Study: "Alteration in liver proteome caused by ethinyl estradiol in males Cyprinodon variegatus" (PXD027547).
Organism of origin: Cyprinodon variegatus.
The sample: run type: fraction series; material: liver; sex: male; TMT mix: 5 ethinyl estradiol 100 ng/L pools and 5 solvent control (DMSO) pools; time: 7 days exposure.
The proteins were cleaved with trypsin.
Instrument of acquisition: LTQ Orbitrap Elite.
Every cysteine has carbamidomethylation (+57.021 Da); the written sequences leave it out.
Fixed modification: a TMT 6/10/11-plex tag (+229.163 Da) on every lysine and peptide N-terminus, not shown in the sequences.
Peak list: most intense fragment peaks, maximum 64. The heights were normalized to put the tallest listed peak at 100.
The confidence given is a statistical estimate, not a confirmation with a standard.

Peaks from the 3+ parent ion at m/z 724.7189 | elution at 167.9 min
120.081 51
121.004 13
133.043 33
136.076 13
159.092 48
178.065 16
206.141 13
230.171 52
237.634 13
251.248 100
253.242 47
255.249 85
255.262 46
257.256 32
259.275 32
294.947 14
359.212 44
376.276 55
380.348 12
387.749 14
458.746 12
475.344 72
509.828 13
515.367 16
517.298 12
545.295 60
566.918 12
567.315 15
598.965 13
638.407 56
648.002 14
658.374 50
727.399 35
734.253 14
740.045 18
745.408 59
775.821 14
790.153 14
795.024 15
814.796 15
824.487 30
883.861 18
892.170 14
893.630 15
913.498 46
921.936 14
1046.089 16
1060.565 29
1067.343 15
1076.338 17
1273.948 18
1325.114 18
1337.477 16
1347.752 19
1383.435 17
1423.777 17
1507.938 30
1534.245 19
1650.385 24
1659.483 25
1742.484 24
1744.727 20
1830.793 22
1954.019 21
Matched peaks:
376.276 y1 +K
475.344 y2 +V
638.407 y3 +Y
824.487 y4 +W
359.212 b1 +E
545.295 b2 +W
658.374 b3 +I
745.408 b4 +S
913.498 b6 +PA
1060.565 b7 +F
727.399 b4-H2O
517.298 a2
120.081 F immonium
133.043 C(cam) immonium
136.076 Y immonium
159.092 W immonium
230.171 intact tag
Sequence: EWISPAFCQWYVK (prob. 99%)
Molecular formula: C99[13C]8H152N20[15N]2O24S
Mass error: +3.2 ppm
Share of listed intensity explained: 42%
Bond coverage: 10 of 12
Residues the ladder does not order: P5-A6, C8-Q9